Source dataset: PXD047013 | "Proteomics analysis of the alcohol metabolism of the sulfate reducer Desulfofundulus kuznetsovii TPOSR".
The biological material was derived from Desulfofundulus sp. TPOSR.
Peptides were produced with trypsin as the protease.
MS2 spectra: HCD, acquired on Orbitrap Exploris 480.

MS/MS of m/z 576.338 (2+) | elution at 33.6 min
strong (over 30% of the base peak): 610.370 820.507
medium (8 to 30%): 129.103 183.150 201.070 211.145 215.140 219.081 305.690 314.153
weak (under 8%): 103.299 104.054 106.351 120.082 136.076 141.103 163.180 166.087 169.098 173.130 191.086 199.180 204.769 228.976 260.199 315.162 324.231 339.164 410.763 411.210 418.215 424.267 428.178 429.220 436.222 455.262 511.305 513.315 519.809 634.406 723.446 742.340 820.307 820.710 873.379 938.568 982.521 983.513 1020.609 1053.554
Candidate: MSIPIPGLRPA
Assignment confidence: confident
Modifications: none
Molecular formula: C52H90N14O13S
Theoretical neutral mass: 1150.6533 Da
Matched intensity: 75%
Cleavages seen: 6 of 10
Protein: HepT-like domain-containing protein (SAMN02745219_00737, A0A1M6CRM8)
Residues: 90-100
Precursor neutral mass: 1150.661 Da
Matched peaks: 104.054 = immonium M, 169.098 = y2-H2O, 183.150 = IP-CO internal, 191.086 = a2, 201.070 = b2-H2O, 211.145 = IP internal, 219.081 = b2, 305.690 = y6++, 314.153 = b3-H2O, 324.231 = IPI internal, 410.763 = y8++, 411.210 = b4-H2O, 424.267 = PGLR internal, 429.220 = b4, 513.315 = y5, 610.370 = y6, 634.406 = PIPGLR internal, 723.446 = y7, 820.507 = y8, 1020.609 = y10